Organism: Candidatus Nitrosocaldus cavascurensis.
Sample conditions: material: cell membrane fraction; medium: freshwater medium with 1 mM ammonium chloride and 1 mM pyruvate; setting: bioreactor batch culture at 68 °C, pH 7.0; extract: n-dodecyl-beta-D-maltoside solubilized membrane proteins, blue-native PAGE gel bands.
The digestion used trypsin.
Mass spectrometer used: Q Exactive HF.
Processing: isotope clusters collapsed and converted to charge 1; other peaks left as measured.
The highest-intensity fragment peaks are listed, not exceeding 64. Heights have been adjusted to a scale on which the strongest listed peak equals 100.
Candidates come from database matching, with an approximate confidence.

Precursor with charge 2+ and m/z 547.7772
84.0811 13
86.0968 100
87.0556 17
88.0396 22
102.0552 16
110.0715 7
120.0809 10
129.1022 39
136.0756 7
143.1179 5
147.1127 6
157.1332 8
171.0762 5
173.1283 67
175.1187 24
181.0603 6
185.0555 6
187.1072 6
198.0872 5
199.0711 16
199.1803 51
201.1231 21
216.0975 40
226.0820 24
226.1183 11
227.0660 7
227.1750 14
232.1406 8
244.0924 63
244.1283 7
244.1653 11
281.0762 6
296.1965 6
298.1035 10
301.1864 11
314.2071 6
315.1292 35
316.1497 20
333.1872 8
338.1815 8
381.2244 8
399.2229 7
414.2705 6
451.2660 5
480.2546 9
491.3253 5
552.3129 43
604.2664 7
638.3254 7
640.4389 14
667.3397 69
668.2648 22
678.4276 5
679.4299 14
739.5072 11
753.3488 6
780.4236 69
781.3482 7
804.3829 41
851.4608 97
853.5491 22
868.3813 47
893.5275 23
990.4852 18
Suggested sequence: NEAIDTLYR - confident, 99%
Modifications: none
Molecular formula: C47H75N13O17
Theoretical neutral mass: 1093.5404 Da
Intensity explained: 50%
Protein match: Uncharacterized protein (NCAV_0068, A0A2K5ANP6)
Location: 2-10
Protein's organism: Candidatus Nitrosocaldus
Fragment assignments: 86.0968 immonium L/I | 851.4608 y7 | 667.3397 y5 | 780.4236 y6 | 244.0924 b2 | 552.3129 y4 | 216.0975 a2 | 315.1292 b3 | 175.1187 y1 | 226.0820 b2-H2O | 88.0396 immonium D | 87.0556 a1 | 102.0552 immonium E | 298.1035 b3-NH3 | 338.1815 y2 | 136.0756 immonium Y | 227.0660 b2-NH3 | 451.2660 y3